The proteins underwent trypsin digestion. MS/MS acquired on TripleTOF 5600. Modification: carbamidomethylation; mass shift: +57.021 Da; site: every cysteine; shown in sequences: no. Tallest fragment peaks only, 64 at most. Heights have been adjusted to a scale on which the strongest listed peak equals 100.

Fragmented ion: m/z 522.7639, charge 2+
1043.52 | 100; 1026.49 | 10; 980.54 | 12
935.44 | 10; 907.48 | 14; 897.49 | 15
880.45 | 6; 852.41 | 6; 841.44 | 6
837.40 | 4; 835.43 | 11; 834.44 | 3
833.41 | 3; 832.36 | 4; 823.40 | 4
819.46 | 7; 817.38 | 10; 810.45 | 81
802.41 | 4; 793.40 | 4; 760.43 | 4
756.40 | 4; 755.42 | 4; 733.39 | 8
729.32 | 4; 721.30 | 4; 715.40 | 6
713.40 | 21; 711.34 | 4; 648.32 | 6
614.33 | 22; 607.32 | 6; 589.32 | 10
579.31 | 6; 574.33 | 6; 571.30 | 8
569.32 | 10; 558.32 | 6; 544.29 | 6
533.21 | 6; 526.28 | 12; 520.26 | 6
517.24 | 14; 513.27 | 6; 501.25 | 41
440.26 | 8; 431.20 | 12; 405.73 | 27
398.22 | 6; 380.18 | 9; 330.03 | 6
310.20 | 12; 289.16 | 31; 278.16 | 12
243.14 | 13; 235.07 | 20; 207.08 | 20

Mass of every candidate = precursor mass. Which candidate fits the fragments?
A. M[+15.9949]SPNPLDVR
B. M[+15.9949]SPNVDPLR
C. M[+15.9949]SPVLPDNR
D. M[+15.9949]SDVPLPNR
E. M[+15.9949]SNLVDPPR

C
Matching the b and y ions to the spectrum gives 5 for A, 5 for B, 10 for C, 5 for D and 4 for E.

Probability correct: 0.99
Peak annotations: 810.45 -> y7, 501.25 -> y4, 289.16 -> y2, 405.73 -> y7++, 614.33 -> y5, 713.40 -> y6, 207.08 -> a2, 235.07 -> b2, 897.49 -> y8, 526.28 -> b5-H2O, 431.20 -> b4, 852.41 -> b8-H2O, 544.29 -> b5, 880.45 -> y8-NH3